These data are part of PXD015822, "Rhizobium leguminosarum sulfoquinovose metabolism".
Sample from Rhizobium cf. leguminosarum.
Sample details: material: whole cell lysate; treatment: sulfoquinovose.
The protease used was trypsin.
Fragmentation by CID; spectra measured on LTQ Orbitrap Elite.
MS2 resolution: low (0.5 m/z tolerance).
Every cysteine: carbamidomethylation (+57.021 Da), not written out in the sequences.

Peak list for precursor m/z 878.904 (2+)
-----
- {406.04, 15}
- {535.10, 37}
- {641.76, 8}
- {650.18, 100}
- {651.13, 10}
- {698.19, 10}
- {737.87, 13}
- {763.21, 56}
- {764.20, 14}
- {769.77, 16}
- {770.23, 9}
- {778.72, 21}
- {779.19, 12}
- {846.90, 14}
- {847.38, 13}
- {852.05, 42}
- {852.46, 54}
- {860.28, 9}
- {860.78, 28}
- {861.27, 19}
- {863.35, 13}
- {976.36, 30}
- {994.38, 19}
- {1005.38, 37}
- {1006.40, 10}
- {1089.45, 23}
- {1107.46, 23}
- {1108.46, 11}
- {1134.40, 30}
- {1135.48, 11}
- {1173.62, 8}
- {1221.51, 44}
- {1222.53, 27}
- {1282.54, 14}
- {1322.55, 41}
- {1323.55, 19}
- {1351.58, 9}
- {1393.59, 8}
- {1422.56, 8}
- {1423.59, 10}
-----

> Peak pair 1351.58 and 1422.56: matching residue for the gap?
The two peaks differ by 70.98; this matches alanine (A), residue mass 71.04.

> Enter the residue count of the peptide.
15 amino acid residues.

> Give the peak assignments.
406.04 y3; 535.10 y4; 650.18 y5; 651.13 y5 isotope; 763.21 y6; 764.20 y6 isotope; 769.77 y13-H2O++; 778.72 y13++; 863.35 b8-H2O; 976.36 b9-H2O; 994.38 b9; 1005.38 y8; 1006.40 y8 isotope; 1089.45 b10-H2O; 1107.46 b10; 1108.46 b10 isotope; 1134.40 y9; 1135.48 y9 isotope; 1221.51 y10; 1222.53 b11; 1322.55 y11; 1323.55 y11 isotope; 1351.58 b12; 1393.59 y12; 1422.56 b13

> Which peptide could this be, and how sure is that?
ISYATSEELLDEACR
Chance of being right: 0.99

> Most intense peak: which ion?
The signal at m/z 650.18 corresponds to y5, namely the last 5 residues (DEACR), charge 1+.

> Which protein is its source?
Aminotransferase (GR206_30595, A0A6N9ZP73, Rhizobium laguerreae), residues 376 to 390.

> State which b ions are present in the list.
b9, b10, b11, b12 and b13.